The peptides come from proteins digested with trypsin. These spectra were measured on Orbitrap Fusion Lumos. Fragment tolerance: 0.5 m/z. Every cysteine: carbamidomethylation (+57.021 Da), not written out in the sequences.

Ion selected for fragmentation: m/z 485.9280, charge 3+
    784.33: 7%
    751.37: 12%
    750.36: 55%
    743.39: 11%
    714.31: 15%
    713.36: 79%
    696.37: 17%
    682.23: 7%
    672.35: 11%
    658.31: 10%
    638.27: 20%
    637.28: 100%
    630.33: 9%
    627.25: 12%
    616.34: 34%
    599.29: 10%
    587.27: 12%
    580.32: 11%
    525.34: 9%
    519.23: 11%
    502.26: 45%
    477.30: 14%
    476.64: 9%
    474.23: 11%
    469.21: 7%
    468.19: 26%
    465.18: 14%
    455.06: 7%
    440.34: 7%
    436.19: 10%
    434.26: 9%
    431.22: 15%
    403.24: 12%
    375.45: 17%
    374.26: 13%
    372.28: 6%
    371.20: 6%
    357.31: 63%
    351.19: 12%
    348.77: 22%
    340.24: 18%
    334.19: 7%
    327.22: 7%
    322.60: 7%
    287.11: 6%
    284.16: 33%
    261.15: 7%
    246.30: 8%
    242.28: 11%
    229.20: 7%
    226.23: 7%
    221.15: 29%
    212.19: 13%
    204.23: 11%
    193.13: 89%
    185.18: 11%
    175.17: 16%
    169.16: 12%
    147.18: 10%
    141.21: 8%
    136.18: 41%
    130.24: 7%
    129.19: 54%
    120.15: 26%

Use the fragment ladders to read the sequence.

Precursor m/z = 485.9280, charge = 3+, neutral mass = 1454.762 Da.

y series (read from the C-terminus; start 19.018, water plus a proton):
y1 175.17: +156.15 = R
y2 246.30: +71.13 = A
y3 374.26: +127.96 = K/Q
y4 502.26: +128.00 = K/Q
y5 616.34: +114.08 = N
y6 713.36: +97.02 = P
y7 784.33: +70.97 = A
Gap from the last y ion to MH+: 671.44 = an open gap

b ladder (N-terminus first), start = proton (1.007):
b2 242.28: +241.27 = tentatively K/Q + L/I, order unknown
b(n) 525.34: +283.06 = tentatively P + W, order unknown
b(n) 672.35: +147.01 = F
b(n) 743.39: +71.04 = A

Putting the steps together: <gap 241.27><gap 283.06>FAPN(K/Q)(K/Q)AR. This is not a full sequence.

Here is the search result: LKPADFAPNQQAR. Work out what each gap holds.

LK weighs 241.179, for the gap of 241.27.
PAD weighs 283.117, for the gap of 283.06.
Total: 1454.763 Da calculated, 1454.762 Da from the precursor.

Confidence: 99%
Peak labels: 175.17 = y1 +R; 246.30 = y2 +A; 374.26 = y3 +Q; 502.26 = y4 +Q; 616.34 = y5 +N; 713.36 = y6 +P; 357.31 = y6^2; 784.33 = y7 +A; 242.28 = b2 +LK; 525.34 = b5 +PAD; 672.35 = b6 +F; 743.39 = b7 +A; 229.20 = y2-NH3; 696.37 = y6-NH3; 120.15 = imm(F); 714.31 = y6 M+1